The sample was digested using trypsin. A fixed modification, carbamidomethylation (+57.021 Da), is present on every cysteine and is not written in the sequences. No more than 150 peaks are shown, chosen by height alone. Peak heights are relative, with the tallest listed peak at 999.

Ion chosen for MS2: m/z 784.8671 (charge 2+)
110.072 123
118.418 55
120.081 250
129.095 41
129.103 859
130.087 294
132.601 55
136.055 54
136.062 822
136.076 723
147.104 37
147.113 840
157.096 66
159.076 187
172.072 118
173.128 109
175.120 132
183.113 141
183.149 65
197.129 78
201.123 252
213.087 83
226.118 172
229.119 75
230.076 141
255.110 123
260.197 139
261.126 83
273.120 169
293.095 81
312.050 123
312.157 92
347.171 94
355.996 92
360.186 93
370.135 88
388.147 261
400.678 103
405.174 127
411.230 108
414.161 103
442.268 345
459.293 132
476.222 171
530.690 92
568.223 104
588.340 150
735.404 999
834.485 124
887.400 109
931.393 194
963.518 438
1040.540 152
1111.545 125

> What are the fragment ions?
147.113 y1, 260.197 y2, 459.293 y4, 588.340 y5, 735.404 y6, 963.518 y8, 159.076 b2, 273.120 b3, 388.147 b4, 129.103 y1-H2O, 130.087 y1-NH3, 442.268 y4-NH3, 255.110 b3-H2O, 370.135 b4-H2O, 172.072 internal GN, 201.123 internal EV-CO, 229.119 internal EV, 230.076 internal ND, 405.174 internal FEQ, 120.081 imm(F)

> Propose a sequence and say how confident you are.
TGNDAM[+15.9949]EVFEQALK (99%)

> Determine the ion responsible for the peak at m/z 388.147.
Ion b4 is the peak at m/z 388.147: the first 4 residues (TGND), charge 1+.